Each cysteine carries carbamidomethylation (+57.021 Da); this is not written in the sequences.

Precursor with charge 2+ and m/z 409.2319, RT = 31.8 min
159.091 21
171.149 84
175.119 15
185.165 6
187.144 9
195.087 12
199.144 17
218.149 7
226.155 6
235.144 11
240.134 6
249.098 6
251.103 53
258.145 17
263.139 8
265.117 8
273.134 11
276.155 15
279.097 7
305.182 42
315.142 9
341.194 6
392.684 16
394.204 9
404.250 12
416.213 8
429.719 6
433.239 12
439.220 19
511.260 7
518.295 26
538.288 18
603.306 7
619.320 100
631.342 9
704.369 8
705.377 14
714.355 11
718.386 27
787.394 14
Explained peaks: 159.091 (W immonium), 171.149 (a2), 199.144 (b2), 218.149 (y2), 305.182 (y3), 315.142 (int(WQ)), 416.213 (y4-NH3), 433.239 (y4), 619.320 (y5), 718.386 (y6)
Proposed peptides:
- VVWQSAK 99%
Elemental formula: C38H60N10O10
Calculated mass: 816.4494 Da
Bond coverage: 5 of 6
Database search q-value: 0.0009
Order not fixed by the main ion series: A6-K7

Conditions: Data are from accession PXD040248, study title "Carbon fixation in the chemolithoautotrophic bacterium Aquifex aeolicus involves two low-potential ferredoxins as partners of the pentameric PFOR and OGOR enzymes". Material from Aquifex aeolicus was analysed. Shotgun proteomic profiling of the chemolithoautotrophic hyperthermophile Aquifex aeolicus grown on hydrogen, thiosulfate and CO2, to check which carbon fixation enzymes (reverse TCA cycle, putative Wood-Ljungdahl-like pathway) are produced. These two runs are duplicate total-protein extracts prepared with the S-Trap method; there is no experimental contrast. The peptides result from digestion with trypsin. Instrument = Q Exactive; fragmentation = HCD.